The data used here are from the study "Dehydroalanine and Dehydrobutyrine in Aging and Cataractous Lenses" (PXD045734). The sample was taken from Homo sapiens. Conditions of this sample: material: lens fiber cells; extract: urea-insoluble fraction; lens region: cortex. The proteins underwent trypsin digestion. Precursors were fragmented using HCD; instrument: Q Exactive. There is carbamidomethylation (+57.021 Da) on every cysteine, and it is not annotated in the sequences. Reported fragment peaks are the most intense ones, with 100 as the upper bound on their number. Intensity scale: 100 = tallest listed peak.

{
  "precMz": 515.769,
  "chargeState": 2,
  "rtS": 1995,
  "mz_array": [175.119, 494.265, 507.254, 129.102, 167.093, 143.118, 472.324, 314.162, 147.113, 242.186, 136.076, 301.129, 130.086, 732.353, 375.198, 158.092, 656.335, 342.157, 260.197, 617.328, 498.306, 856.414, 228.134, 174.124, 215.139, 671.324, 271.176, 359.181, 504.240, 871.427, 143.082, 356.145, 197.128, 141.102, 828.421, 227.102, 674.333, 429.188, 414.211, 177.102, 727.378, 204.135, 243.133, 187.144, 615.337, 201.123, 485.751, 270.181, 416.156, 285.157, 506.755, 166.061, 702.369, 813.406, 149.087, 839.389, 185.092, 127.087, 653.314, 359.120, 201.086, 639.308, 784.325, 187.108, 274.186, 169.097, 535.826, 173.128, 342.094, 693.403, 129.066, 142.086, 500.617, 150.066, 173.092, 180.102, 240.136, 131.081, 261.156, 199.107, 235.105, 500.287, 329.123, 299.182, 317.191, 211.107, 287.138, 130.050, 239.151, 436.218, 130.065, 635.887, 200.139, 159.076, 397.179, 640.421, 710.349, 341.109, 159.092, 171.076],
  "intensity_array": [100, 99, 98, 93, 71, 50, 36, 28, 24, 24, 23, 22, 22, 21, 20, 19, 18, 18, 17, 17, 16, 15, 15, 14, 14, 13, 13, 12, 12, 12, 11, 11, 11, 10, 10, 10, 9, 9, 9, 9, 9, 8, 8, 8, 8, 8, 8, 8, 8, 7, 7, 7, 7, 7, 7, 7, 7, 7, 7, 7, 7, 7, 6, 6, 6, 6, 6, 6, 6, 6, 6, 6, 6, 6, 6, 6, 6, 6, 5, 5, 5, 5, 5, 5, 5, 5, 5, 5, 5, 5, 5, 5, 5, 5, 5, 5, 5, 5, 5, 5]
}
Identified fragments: y1 +R 175.119, y3 +AE 375.198, y4 +E 504.240, y5 +L 617.328, y6 +D 732.353, b1 +(+43.01)-V 143.082, b2 +R 299.182, b3 +D 414.211, b5 +LE 656.335, b6 +A 727.378, b7 +E 856.414, y1-17 158.092, y2-17 287.138, y7-17 871.427, y7-17(2+) 436.218, b3-17 397.179, b5-17 639.308, b6-17 710.349, b7-17 839.389, a7 828.421, precursor-17(2+) 507.254
Candidate: (+43.01)-VRDLEAER 85%
Monoisotopic mass: 1029.5203 Da | Matched intensity: 29% | Bond coverage: 7 of 7 | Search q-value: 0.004 | Observed mass: 1029.523 Da